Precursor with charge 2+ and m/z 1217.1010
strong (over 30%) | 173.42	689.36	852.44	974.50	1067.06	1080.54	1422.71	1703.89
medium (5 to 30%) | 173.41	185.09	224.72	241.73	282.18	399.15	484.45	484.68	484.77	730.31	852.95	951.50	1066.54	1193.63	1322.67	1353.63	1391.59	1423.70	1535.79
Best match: ADDPSPFPALTQIEVYGTEVQR
Assignment confidence: 90%
Could also be: n/a
Modified residues: none
Chemical formula: C108H165N27O37
Error: +0.6 ppm
Backbone bonds with an ion: 10 of 21
Protein: Carbohydrate-binding protein (CLOSTASPAR_04511, C0D5G5)
Position in protein: 243-264
Taxon: [Clostridium] asparagiforme
Observed mass: 2432.187 Da
Fragment annotation:
ion	m/z
y15++	852.44
y15	1703.89
y12	1422.71
y9	1080.54
y6	689.36
y17++	974.50
y19++	1066.54
b7	730.31
internal PAL	282.18
y10	1193.63
y13	1535.79
y8	951.50
b4	399.15

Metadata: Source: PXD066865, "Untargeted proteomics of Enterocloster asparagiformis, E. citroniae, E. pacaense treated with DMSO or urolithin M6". Recorded for this sample: material: cell lysate; treatment: vehicle (DMSO); time: 4 h. Digestion enzyme: trypsin. The data come from Orbitrap Fusion.